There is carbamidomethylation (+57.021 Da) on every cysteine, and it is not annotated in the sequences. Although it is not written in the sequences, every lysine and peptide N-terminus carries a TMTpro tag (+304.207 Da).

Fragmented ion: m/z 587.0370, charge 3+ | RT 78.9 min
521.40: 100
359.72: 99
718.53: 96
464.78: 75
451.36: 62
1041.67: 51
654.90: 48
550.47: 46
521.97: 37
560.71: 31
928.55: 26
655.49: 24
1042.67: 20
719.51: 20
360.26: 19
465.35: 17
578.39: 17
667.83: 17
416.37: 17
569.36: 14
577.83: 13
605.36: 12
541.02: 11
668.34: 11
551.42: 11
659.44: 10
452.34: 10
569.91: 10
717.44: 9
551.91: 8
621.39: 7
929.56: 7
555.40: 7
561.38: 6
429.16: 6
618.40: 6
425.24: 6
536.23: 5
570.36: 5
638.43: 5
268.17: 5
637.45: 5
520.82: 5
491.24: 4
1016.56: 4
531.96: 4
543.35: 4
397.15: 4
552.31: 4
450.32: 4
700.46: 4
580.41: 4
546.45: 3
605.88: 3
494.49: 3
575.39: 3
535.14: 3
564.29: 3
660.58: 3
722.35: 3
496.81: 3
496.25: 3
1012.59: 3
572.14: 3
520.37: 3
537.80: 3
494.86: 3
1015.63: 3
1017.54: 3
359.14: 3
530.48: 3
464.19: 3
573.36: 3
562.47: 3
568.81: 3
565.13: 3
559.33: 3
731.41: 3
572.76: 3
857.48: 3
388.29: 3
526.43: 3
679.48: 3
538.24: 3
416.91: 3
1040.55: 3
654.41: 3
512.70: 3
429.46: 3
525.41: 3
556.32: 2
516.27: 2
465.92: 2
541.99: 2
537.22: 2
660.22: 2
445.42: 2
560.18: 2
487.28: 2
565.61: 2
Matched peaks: 451.36 (y1), 550.47 (y2), 621.39 (y3), 718.53 (y4), 359.72 (y4(2+)), 416.37 (y5(2+)), 857.48 (b6), 928.55 (b7), 464.78 (b7(2+)), 1041.67 (b8), 521.40 (b8(2+)), 569.91 (b9(2+)), 605.36 (b10(2+)), 654.90 (b11(2+)), 546.45 (a3), 452.34 (y1 13C), 551.42 (y2 13C), 719.51 (y4 13C), 929.56 (b7 13C), 1042.67 (b8 13C)
First choice: VIGDPAALPAVK
Assignment confidence: 0.99
Modified residues: only the fixed ones
Precursor error: -0.5 ppm
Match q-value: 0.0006
Neutral mass: 1758.089 Da
Residues whose order the peaks leave open: V1-A6

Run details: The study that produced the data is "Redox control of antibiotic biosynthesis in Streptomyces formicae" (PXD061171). Derived from Streptomyces formicae. Experimental condition: material: whole-cell biomass; medium: SFM agar; time: 5 days growth. Digestion enzyme: trypsin. How were the spectra acquired? On Orbitrap Eclipse, using CID. Fragment tolerance: 0.5 m/z.